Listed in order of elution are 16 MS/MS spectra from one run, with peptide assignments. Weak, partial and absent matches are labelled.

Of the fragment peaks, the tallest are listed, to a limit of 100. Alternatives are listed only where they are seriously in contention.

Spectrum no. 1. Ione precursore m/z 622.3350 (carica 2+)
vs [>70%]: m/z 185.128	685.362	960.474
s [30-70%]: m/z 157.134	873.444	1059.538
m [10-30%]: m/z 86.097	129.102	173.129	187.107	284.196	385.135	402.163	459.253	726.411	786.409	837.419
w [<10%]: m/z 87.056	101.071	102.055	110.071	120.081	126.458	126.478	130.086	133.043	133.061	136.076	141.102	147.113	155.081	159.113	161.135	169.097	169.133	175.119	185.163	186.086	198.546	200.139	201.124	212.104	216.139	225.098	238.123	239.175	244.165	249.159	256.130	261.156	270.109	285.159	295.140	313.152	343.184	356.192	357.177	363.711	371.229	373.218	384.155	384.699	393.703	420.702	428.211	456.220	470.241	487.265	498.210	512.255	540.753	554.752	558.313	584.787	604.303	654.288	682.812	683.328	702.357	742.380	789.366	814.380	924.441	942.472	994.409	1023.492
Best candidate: AIVSSTPTNPTR
Posterior probability: 99%
Error: -1.1 ppm
Matched intensity: 66%
Protein match: Telomeric single stranded DNA binding POT1/Cdc13 domain-containing protein (SMACR_02602, A0A8S9A5N0)
Taxon: Sordaria macrospora
Ion assignments: y1 = 175.12, y3 = 373.22, y4 = 487.27, y6 = 685.36, y6^2 = 343.18, y7 = 786.41, y8 = 873.44, y9 = 960.47, y10 = 1059.54, b2 = 185.13, b3 = 284.20, b4 = 371.23, y3-NH3 = 356.19, y7-H2O^2 = 384.70, y9-H2O = 942.47, a2 = 157.13, int(VS-CO) = 159.11, int(VS-H2O) = 169.10, int(VS) = 187.11, int(NP) = 212.10, int(PTN-H2O) = 295.14, int(PTN) = 313.15, immonium L/I = 86.10, immonium N = 87.06

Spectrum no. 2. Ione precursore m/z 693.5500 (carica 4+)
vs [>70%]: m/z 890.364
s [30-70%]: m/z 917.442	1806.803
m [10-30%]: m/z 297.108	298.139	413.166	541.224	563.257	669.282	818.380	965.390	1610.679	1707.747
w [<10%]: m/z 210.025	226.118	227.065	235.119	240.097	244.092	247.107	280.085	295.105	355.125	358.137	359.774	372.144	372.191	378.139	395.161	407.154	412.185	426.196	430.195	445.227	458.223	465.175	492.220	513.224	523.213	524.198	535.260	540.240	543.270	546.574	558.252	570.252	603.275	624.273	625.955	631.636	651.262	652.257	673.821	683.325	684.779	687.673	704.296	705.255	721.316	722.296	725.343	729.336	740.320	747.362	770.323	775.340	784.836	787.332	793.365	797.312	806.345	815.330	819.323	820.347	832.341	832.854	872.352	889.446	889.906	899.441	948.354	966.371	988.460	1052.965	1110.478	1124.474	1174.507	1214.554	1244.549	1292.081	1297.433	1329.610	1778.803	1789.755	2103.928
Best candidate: APQEHPDDPHKDNEPVPAEDQQYD
Posterior probability: 90%
Error: -1.2 ppm
Matched intensity: 64%
Protein match: Peptidase A1 domain-containing protein (SMACR_07843, A0A8S8ZLD4)
Taxon: Sordaria macrospora
Ion assignments: y2 = 297.11, y8 = 965.39, b4 = 426.20, b5 = 563.26, b7 = 775.34, b8 = 890.36, b10 = 1124.47, b14 = 1610.68, b15 = 1707.75, b16 = 1806.80, b19 = 2103.93, b20^3 = 740.32, y3-H2O = 407.15, y8-NH3 = 948.35, b8-H2O = 872.35, b16-NH3 = 1789.76, a5 = 535.26, a16 = 1778.80, int(PQ) = 226.12, int(HP) = 235.12, int(NE) = 244.09, int(PAE) = 298.14, int(PAED) = 413.17, int(HPDD) = 465.18, int(PQEH) = 492.22, int(PAEDQ) = 541.22, int(PAEDQQ) = 669.28, int(PQEHPD) = 704.30

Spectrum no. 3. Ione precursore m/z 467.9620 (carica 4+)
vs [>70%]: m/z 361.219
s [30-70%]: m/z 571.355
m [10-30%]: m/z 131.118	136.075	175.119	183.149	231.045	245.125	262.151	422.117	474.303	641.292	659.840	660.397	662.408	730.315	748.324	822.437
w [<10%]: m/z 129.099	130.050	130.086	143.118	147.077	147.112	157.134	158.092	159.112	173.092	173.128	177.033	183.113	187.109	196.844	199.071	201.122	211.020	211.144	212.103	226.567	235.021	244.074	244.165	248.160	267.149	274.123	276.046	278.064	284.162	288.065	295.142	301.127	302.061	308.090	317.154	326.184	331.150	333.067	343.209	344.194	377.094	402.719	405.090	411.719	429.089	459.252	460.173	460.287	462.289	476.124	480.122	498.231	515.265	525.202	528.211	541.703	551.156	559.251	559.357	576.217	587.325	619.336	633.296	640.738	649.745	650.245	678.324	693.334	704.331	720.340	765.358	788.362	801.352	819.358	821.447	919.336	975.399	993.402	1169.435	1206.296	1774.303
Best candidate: C(gsh)AAPERDYSPIVSR
Posterior probability: 85%
Error: -0.2 ppm
Matched intensity: 47%
Protein match: laccase (SMACR_08663, A0A8S8ZMV0)
Taxon: Sordaria macrospora
Ion assignments: y1 = 175.12, y2 = 262.15, y3 = 361.22, y4 = 474.30, y5 = 571.36, y7 = 821.45, y11^2 = 659.84, b2 = 480.12, b3 = 551.16, b9^2 = 649.75, y1-NH3 = 158.09, y2-NH3 = 245.13, y3-H2O = 343.21, y3-NH3 = 344.19, y7-NH3^2 = 402.72, b9-H2O^2 = 640.74, int(VS-CO) = 159.11, int(PI-CO) = 183.15, int(VS) = 187.11, int(PI) = 211.14, int(PERD) = 498.23, int(PERDYS) = 748.32, immonium Y = 136.08

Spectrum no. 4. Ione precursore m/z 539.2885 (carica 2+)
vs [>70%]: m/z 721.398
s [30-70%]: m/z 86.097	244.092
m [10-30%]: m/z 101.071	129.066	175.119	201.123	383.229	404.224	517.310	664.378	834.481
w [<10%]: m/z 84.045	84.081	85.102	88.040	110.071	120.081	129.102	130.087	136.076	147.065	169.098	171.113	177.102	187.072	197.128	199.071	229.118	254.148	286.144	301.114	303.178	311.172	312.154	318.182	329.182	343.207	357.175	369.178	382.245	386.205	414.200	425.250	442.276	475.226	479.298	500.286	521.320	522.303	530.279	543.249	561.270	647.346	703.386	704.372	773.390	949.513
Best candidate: GADLGFITQR
Posterior probability: 99%
Error: +0.9 ppm
Matched intensity: 80%
Protein match: CDC48 protein (SMACR_00109, A0A8S8ZNS3)
Taxon: Sordaria macrospora
Ion assignments: y1 = 175.12, y2 = 303.18, y3 = 404.22, y4 = 517.31, y5 = 664.38, y6 = 721.40, y7 = 834.48, y8 = 949.51, b2 = 129.07, b3 = 244.09, b4 = 357.18, b5 = 414.20, b6 = 561.27, y4-NH3 = 500.29, y5-NH3 = 647.35, y6-H2O = 703.39, y6-NH3 = 704.37, b6-H2O = 543.25, a2 = 101.07, a4 = 329.18, a5 = 386.21, precursor-H2O^2 = 530.28, int(LG) = 171.11, int(AD) = 187.07, int(DL-CO) = 201.12, int(DL) = 229.12, int(LGF) = 318.18, immonium Q-NH3 = 84.05, immonium L/I = 86.10, immonium D = 88.04, immonium F = 120.08

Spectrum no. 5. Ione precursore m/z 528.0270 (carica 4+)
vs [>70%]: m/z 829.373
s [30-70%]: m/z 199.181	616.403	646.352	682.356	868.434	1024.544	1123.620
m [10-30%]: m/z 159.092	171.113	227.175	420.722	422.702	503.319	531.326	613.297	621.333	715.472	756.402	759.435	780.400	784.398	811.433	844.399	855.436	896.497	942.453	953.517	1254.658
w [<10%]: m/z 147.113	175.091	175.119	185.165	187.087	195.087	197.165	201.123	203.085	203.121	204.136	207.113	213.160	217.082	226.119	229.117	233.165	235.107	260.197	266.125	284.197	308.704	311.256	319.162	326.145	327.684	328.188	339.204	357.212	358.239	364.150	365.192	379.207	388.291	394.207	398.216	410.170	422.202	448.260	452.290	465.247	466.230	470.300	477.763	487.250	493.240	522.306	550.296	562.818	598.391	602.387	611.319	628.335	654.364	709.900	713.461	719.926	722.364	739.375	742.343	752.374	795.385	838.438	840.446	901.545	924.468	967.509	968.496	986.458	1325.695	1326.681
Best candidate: AYKPGN(-nh3)GLAMVAGHIDALTAR
Posterior probability: 65%
Ion assignments: y1 = 175.12, y5 = 531.33, y6 = 646.35, y7 = 759.44, y8 = 896.50, y9 = 953.52, y10 = 1024.54, y11 = 1123.62, y12 = 1254.66, y13 = 1325.70, b2 = 235.11, b8 = 784.40, b9 = 855.44, y6-H2O = 628.34, a2 = 207.11, a8 = 756.40, int(AGH) = 266.13, int(ALTA) = 357.21, int(VAGH) = 365.19, int(AGHI) = 379.21, int(PGN(-nh3)GL) = 422.20, int(PGN(-nh3)GLA) = 493.24

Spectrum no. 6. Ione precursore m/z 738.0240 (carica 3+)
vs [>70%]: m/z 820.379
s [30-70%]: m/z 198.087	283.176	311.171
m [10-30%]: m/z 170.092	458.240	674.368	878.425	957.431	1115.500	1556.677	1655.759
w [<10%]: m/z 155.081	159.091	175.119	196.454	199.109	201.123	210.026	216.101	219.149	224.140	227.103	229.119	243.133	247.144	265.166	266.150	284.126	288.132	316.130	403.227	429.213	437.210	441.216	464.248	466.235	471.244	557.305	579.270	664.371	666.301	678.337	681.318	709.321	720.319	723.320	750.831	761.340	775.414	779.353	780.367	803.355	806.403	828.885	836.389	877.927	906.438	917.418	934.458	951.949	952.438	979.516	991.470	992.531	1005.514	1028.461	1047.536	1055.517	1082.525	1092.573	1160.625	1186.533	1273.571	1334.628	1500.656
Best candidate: (+26)-NGLFVVGPESASAHPGPAC(cam)YR
Posterior probability: 90%
Error: -1.3 ppm
Matched intensity: 71%
Protein match: 5-oxoprolinase (SMACR_03136, A0A8S8ZXX1)
Taxon: Sordaria macrospora
Ion assignments: y1 = 175.12, y5 = 666.30, y6 = 723.32, y7 = 820.38, y8 = 957.43, y9 = 1028.46, y10 = 1115.50, y11 = 1186.53, y12 = 1273.57, y15 = 1556.68, y16 = 1655.76, y17^2 = 877.93, b2 = 198.09, b3 = 311.17, b4 = 458.24, b5 = 557.31, y7-NH3 = 803.36, b4-NH3 = 441.22, a2 = 170.09, a3 = 283.18, int(GP) = 155.08, int(PE-CO) = 199.11, int(FV-CO) = 219.15, int(PE) = 227.10, int(FV) = 247.14, int(GPE) = 284.13

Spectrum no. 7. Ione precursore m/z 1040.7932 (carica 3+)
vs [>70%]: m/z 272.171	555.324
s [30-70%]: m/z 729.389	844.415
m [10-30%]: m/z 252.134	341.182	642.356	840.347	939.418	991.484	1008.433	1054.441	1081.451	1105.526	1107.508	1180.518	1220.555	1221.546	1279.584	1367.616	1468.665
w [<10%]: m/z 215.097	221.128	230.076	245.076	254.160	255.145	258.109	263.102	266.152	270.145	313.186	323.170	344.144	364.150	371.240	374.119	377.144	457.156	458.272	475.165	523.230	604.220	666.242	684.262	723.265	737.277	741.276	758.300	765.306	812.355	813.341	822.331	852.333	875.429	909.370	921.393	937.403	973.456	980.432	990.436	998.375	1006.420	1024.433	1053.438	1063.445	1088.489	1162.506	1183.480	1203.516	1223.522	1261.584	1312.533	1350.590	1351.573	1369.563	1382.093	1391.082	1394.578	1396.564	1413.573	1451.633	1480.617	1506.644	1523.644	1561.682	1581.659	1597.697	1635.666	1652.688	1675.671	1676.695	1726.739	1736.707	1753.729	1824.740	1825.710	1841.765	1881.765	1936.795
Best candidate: ATPAPGSGN(-nh3)GSGSGVVDEETFDNFDSSPSVPR
Posterior probability: 65%
Ion assignments: y2 = 272.17, y3 = 371.24, y4 = 458.27, y5 = 555.32, y6 = 642.36, y7 = 729.39, y8 = 844.42, y9 = 991.48, y10 = 1105.53, y11 = 1220.56, y12 = 1367.62, y13 = 1468.67, y14 = 1597.70, y15 = 1726.74, y16 = 1841.77, y16^2 = 921.39, b3 = 270.15, b4 = 341.18, b12 = 937.40, b13 = 1024.43, b14 = 1081.45, b15 = 1180.52, b16 = 1279.58, b18 = 1523.64, b19 = 1652.69, b20 = 1753.73, y2-H2O = 254.16, y2-NH3 = 255.15, y4-NH3^2 = 221.13, y10-NH3 = 1088.49, y11-NH3 = 1203.52, y12-NH3 = 1350.59, y13-NH3 = 1451.63, y16-NH3 = 1824.74, y28-NH3^2 = 1382.09, b3-H2O = 252.13, b4-H2O = 323.17, b13-H2O = 1006.42, b14-H2O = 1063.45, b15-H2O = 1162.51, b16-H2O = 1261.58, b18-NH3 = 1506.64, b19-NH3 = 1635.67, b20-NH3 = 1736.71, a4 = 313.19, int(DN) = 230.08, int(DE) = 245.08, int(FD) = 263.10, int(PAP) = 266.15, int(VDE) = 344.14, int(TFD) = 364.15, int(DEE) = 374.12, int(FDN) = 377.14, int(DEET) = 475.17

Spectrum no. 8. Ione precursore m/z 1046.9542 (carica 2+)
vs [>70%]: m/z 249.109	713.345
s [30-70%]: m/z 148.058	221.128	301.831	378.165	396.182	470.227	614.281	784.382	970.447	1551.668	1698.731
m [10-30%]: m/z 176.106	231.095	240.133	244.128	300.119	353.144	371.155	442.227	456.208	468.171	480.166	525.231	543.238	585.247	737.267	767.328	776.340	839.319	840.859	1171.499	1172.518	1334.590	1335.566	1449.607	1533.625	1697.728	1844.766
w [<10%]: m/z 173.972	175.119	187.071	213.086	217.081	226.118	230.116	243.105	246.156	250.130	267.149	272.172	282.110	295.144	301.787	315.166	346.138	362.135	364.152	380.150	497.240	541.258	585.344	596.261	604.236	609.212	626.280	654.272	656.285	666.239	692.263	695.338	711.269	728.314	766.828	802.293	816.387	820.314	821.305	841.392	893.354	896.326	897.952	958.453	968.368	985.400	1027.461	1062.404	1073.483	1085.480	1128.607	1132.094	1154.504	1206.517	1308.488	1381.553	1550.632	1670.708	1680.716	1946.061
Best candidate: KDPDSAVAGEGGSYDTFFTE
Posterior probability: 99%
Error: +1.4 ppm
Matched intensity: 59%
Protein match: Tubulin alpha chain (SMACR_04628, A0A8S9A4Y9)
Taxon: Sordaria macrospora
Ion assignments: y1 = 148.06, y2 = 249.11, y3 = 396.18, b2 = 244.13, b4 = 456.21, b5 = 543.24, b6 = 614.28, b7 = 713.35, b8 = 784.38, b9 = 841.39, b10 = 970.45, b11 = 1027.46, b14 = 1334.59, b15 = 1449.61, b16 = 1550.63, b17 = 1697.73, b18 = 1844.77, y2-H2O = 231.10, y3-H2O = 378.17, y5-H2O = 626.28, b2-H2O = 226.12, b5-H2O = 525.23, b6-H2O = 596.26, b7-H2O = 695.34, b13-NH3 = 1154.50, b16-NH3 = 1533.63, b16-H2O^2 = 766.83, b16-NH3^2 = 767.33, b17-NH3 = 1680.72, b17-NH3^2 = 840.86, int(GE) = 187.07, int(DP) = 213.09, int(DT) = 217.08, int(FF-CO) = 267.15, int(PDS-H2O) = 282.11, int(FF) = 295.14, int(PDS) = 300.12, int(DTF-H2O) = 346.14, int(DTF) = 364.15, int(PDSA) = 371.16, int(PDSAV) = 470.23, int(TFFT) = 497.24, int(PDSAVA) = 541.26

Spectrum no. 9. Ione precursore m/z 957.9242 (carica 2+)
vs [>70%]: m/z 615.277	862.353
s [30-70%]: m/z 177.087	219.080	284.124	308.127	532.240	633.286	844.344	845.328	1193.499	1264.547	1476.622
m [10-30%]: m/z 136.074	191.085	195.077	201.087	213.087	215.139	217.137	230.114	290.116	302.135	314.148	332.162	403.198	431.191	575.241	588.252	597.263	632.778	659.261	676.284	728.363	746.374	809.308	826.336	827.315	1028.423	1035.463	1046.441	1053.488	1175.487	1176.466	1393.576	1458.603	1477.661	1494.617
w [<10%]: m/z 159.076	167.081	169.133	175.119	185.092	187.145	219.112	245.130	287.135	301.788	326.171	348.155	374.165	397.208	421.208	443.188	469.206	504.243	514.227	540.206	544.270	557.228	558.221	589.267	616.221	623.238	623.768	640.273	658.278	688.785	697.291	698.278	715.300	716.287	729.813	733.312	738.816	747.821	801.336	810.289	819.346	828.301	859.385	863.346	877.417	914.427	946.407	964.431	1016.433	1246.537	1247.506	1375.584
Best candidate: TQGSSNTGEPSFAETIMSA
Posterior probability: 99%
Error: +1.3 ppm
Matched intensity: 69%
Protein match: Uncharacterized protein (SMACR_06292, A0A8S8ZWH9)
Taxon: Sordaria macrospora
Ion assignments: y2 = 177.09, y3 = 308.13, y4 = 421.21, y10 = 1053.49, b2 = 230.11, b3 = 287.14, b4 = 374.17, b6 = 575.24, b7 = 676.28, b8 = 733.31, b9 = 862.35, b11 = 1046.44, b12 = 1193.50, b13 = 1264.55, b14 = 1393.58, b15 = 1494.62, y2-H2O = 159.08, y3-H2O = 290.12, y4-H2O = 403.20, y5-H2O = 504.24, y6-H2O = 633.29, y10-H2O = 1035.46, b2-NH3 = 213.09, b5-H2O = 443.19, b6-H2O = 557.23, b6-NH3 = 558.22, b7-H2O = 658.28, b7-NH3 = 659.26, b8-H2O = 715.30, b8-NH3 = 716.29, b9-H2O = 844.34, b9-NH3 = 845.33, b11-H2O = 1028.42, b12-H2O = 1175.49, b12-NH3 = 1176.47, b13-H2O = 1246.54, b13-NH3 = 1247.51, b14-H2O = 1375.58, b15-H2O = 1476.62, int(PS-H2O) = 167.08, int(PS) = 185.09, int(TI-CO) = 187.15, int(MS-CO) = 191.09, int(AE) = 201.09, int(TI) = 215.14, int(IM-CO) = 217.14, int(MS) = 219.08, int(FA) = 219.11, int(IM) = 245.13, int(GEP) = 284.12, int(AET) = 302.14, int(PSF-H2O) = 314.15, int(PSF) = 332.16, int(FAE) = 348.16, int(PSFAE) = 532.24

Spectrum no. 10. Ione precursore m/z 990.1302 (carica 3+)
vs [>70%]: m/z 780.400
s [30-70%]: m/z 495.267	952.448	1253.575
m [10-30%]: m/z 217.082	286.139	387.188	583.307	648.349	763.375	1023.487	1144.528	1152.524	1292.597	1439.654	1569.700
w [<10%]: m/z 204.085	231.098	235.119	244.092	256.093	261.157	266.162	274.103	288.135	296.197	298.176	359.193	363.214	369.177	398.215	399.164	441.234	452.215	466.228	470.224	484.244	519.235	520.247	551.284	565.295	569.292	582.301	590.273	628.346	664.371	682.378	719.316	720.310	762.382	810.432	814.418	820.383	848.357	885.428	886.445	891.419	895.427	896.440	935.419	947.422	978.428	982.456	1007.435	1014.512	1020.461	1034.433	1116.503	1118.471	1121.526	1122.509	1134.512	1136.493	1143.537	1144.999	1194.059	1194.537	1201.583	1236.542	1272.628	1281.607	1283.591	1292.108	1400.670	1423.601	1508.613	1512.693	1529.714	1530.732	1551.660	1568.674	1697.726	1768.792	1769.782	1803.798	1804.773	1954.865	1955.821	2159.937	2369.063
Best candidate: IGDTPVVGAGFWAEEWTEAGDPTSPHKN
Posterior probability: 99%
Error: +0.4 ppm
Matched intensity: 68%
Protein match: L-asparaginase (SMACR_03341, A0A8S8ZIP1)
Taxon: Sordaria macrospora
Ion assignments: y2 = 261.16, y3 = 398.22, y4 = 495.27, y5 = 582.30, y7 = 780.40, y8 = 895.43, y9 = 952.45, y10 = 1023.49, y11 = 1152.52, y12 = 1253.58, y13 = 1439.65, y14 = 1568.67, y15 = 1697.73, y16 = 1768.79, y17 = 1954.87, b3 = 286.14, b4 = 387.19, b5 = 484.24, b6 = 583.31, b7 = 682.38, b9 = 810.43, b11 = 1014.51, b14 = 1400.67, b15 = 1529.71, y7-H2O = 762.38, y7-NH3 = 763.38, y9-NH3 = 935.42, y11-H2O = 1134.51, y12-NH3 = 1236.54, y14-NH3 = 1551.66, b4-H2O = 369.18, b5-H2O = 466.23, b6-H2O = 565.30, b7-H2O = 664.37, b23-H2O = 2369.06, a4 = 359.19, int(DT) = 217.08, int(TE) = 231.10, int(PH) = 235.12, int(AGD) = 244.09, int(GDT-H2O) = 256.09, int(HK) = 266.16, int(GDT) = 274.10, int(WT) = 288.14, int(PVV) = 296.20, int(TPV) = 298.18, int(PHK) = 363.21, int(PTSPHK) = 648.35, y16 isotope = 1769.78

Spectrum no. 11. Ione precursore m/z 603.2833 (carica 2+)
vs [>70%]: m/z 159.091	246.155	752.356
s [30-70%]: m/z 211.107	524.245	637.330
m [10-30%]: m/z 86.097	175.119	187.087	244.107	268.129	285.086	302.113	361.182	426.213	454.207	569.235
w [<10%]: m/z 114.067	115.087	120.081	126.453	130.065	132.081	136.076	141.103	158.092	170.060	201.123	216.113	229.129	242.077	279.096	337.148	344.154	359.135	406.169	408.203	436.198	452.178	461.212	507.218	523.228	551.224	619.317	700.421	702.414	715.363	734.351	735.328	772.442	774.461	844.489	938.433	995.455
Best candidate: IN(-nh3)GWDIYDAR
Posterior probability: 75%
Ion assignments: y1 = 175.12, y2 = 246.16, y3 = 361.18, y4 = 524.25, y5 = 637.33, y6 = 752.36, y7 = 938.43, y8 = 995.46, b2 = 211.11, b3 = 268.13, b4 = 454.21, b5 = 569.24, y1-NH3 = 158.09, y2-NH3 = 229.13, y3-NH3 = 344.15, y4-NH3 = 507.22, y5-H2O = 619.32, y6-H2O = 734.35, y6-NH3 = 735.33, y7-NH3^2 = 461.21, b4-H2O = 436.20, b5-H2O = 551.22, a4 = 426.21, int(GW-CO) = 216.11, int(GW) = 244.11, int(YD) = 279.10, int(WD) = 302.11, int(GWD) = 359.14, immonium L/I = 86.10, immonium Y = 136.08, immonium W = 159.09

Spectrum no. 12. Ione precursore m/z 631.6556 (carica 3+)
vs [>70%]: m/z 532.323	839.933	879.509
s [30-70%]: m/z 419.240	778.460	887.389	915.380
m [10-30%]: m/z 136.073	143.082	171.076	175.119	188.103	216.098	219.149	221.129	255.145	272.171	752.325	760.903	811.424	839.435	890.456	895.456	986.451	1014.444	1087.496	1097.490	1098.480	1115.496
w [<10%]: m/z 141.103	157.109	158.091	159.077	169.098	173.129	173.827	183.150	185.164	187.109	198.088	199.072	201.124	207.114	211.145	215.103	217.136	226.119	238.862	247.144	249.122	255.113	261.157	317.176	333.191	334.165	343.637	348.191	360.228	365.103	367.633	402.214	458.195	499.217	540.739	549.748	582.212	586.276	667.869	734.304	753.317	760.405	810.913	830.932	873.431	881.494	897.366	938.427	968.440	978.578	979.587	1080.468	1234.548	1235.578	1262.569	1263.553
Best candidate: NTGTGEIGYVTFVLFPR plus a sodium ion in place of a proton (+21.982 Da), site not determined
Posterior probability: 90%
Protein match: Arp2/3 complex 34 kDa subunit (SMACR_00432, A0A8S8ZUI1)
Taxon: Sordaria macrospora
Ion assignments: y1 = 175.12, y2 = 272.17, y3 = 419.24, y4 = 532.32, y6 = 778.46, y7 = 879.51, y8 = 978.58, y13^2 = 760.41, y15^2 = 839.44, b2 = 216.10, b6 = 582.21, b8 = 752.33, b9 = 915.38, b10 = 1014.44, b11 = 1115.50, b12 = 1262.57, y1-H2O = 157.11, y1-NH3 = 158.09, y2-NH3 = 255.15, y3-NH3 = 402.21, b2-H2O = 198.09, b2-NH3 = 199.07, b8-H2O = 734.30, b9-H2O = 897.37, b11-H2O = 1097.49, b11-NH3 = 1098.48, a2 = 188.10, a9 = 887.39, a10 = 986.45, a11 = 1087.50, int(TG) = 159.08, int(VT-CO) = 173.13, int(VT) = 201.12, int(FV-CO) = 219.15, int(TF-CO) = 221.13, int(FV) = 247.14, int(TF) = 249.12, int(LF) = 261.16, int(VTF) = 348.19, int(FVL) = 360.23

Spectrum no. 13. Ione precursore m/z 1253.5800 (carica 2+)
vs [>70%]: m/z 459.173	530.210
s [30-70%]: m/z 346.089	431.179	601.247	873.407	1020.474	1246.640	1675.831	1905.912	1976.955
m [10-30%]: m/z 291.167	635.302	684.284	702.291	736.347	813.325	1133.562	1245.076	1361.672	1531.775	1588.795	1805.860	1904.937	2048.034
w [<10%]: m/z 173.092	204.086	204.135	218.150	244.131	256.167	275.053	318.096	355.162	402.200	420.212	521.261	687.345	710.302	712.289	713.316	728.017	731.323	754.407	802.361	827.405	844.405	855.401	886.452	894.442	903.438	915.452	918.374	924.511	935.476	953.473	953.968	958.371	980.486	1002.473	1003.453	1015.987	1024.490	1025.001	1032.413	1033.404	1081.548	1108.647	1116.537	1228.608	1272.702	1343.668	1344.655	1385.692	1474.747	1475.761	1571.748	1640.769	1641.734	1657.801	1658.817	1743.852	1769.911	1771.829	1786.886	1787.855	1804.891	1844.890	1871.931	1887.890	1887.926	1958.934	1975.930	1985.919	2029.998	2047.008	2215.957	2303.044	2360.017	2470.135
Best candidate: C(pyrocam)MALAATESGGIDLLFHTNTESGK
Posterior probability: 75%
Ion assignments: y2 = 204.14, y3 = 291.17, y4 = 420.21, y5 = 521.26, y6 = 635.30, y7 = 736.35, y8 = 873.41, y9 = 1020.47, y10 = 1133.56, y11 = 1246.64, y12 = 1361.67, y13 = 1474.75, y14 = 1531.78, y15 = 1588.80, y16 = 1675.83, y17 = 1804.89, y18 = 1905.91, y18^2 = 953.47, y19 = 1976.96, y20^2 = 1024.49, b2 = 275.05, b3 = 346.09, b4 = 459.17, b5 = 530.21, b6 = 601.25, b7 = 702.29, b9 = 918.37, b11 = 1032.41, b19 = 1985.92, b22 = 2303.04, b23 = 2360.02, y4-H2O = 402.20, y8-H2O = 855.40, y9-H2O = 1002.47, y9-NH3 = 1003.45, y10-NH3 = 1116.54, y12-H2O = 1343.67, y12-NH3 = 1344.66, y15-NH3 = 1571.75, y16-H2O = 1657.80, y16-NH3 = 1658.82, y17-H2O = 1786.89, y17-NH3 = 1787.86, y18-H2O = 1887.93, y19-H2O = 1958.93, y20-H2O = 2030.00, y20-NH3^2 = 1015.99, b7-H2O = 684.28, b8-H2O = 813.33, a3 = 318.10, a4 = 431.18, precursor-NH3^2 = 1245.08, int(AT) = 173.09, int(AAT) = 244.13, int(ALA) = 256.17

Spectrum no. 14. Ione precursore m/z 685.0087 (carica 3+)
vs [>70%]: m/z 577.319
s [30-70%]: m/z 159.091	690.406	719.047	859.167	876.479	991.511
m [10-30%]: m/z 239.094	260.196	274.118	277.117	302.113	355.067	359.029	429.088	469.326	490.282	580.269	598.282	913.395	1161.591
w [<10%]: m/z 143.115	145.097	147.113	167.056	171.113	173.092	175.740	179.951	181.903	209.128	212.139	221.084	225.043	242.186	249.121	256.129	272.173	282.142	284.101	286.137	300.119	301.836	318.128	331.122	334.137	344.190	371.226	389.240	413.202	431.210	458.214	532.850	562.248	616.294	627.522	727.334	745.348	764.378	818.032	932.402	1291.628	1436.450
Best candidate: ATTGDGLFEGLDWLSTELK
Posterior probability: 99%
Error: -0.4 ppm
Matched intensity: 62%
Protein match: ADP-ribosylation factor (SMACR_01609, A0A8S9A3R3)
Taxon: Sordaria macrospora
Ion assignments: y1 = 147.11, y2 = 260.20, y3 = 389.24, y4 = 490.28, y5 = 577.32, y6 = 690.41, y7 = 876.48, y8 = 991.51, b2 = 173.09, b7 = 616.29, y2-H2O = 242.19, y3-H2O = 371.23, b3-H2O = 256.13, b7-H2O = 598.28, b8-H2O = 745.35, a2 = 145.10, int(GL) = 171.11, int(FE-CO) = 249.12, int(DW-CO) = 274.12, int(FE) = 277.12, int(STE-H2O) = 300.12, int(DW) = 302.11, int(STE) = 318.13, int(TGDG) = 331.12, int(FEG) = 334.14, immonium W = 159.09

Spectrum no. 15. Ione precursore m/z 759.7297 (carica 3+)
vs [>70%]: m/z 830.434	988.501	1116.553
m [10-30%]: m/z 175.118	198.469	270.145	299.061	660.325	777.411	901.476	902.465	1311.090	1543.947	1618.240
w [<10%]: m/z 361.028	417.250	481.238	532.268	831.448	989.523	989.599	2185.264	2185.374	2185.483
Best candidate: SSLAASFIGDLVQSAGLQDELR
Posterior probability: 90%
Error: +1.1 ppm
Matched intensity: 75%
Protein match: Phosphoacetylglucosamine mutase (SMACR_05188, A0A8S8ZSI7)
Taxon: Sordaria macrospora
Ion assignments: y1 = 175.12, y3 = 417.25, y4 = 532.27, y5 = 660.33, y7 = 830.43, y8 = 901.48, y9 = 988.50, y10 = 1116.55, b8 = 777.41, b3-H2O = 270.15

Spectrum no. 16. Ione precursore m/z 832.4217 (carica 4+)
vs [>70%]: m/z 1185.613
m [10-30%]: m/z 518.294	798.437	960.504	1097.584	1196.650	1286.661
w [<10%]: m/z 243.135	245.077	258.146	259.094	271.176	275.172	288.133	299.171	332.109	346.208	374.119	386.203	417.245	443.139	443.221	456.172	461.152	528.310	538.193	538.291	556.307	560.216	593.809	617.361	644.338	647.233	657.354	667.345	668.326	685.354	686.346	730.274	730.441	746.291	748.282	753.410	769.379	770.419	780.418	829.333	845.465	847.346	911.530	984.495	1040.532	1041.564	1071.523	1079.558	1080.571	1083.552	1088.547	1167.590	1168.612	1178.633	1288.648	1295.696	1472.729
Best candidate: AGGLSGIEIIEGVVVSDEEWTPQN(deam)DLVTAAQK
Posterior probability: 95%
Error: +0.3 ppm
Matched intensity: 87%
Protein match: AMP-dependent synthetase/ligase domain-containing protein (SMACR_01764, A0A8S9A0U6)
Taxon: Sordaria macrospora
Ion assignments: y2 = 275.17, y3 = 346.21, y4 = 417.25, y5 = 518.29, y6 = 617.36, y7 = 730.44, y8 = 845.47, y9 = 960.50, y10 = 1088.55, y11 = 1185.61, y12 = 1286.66, y13 = 1472.73, b4 = 299.17, b5 = 386.20, b6 = 443.22, b7 = 556.31, b8 = 685.35, b9 = 798.44, b10 = 911.53, b12 = 1097.58, b13 = 1196.65, b14 = 1295.70, y2-NH3 = 258.15, y10-NH3 = 1071.52, y11-H2O = 1167.59, b7-H2O = 538.29, b8-H2O = 667.35, b9-H2O = 780.42, b12-H2O = 1079.56, b13-H2O = 1178.63, a4 = 271.18, a7 = 528.31, a8 = 657.35, int(IE) = 243.14, int(DE) = 245.08, int(EE) = 259.09, int(WT) = 288.13, int(SDE) = 332.11, int(DEE) = 374.12, int(PQN(deam)D) = 456.17, int(SDEE) = 461.15, int(PQN(deam)DLV) = 668.33

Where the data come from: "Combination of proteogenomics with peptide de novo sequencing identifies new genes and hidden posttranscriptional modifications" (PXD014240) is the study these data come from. Origin (species): Sordaria macrospora. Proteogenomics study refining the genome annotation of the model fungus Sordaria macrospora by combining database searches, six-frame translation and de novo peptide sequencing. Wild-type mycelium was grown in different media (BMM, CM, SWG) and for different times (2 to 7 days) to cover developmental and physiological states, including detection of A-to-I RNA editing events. Sample conditions: strain: R19027 (wild type); genotype: wild type; genome: PRJNA391581; material: mycelium; time: 7 days; medium: BMM liquid medium; method: trypsin digestion, pH 8. The protease here was trypsin.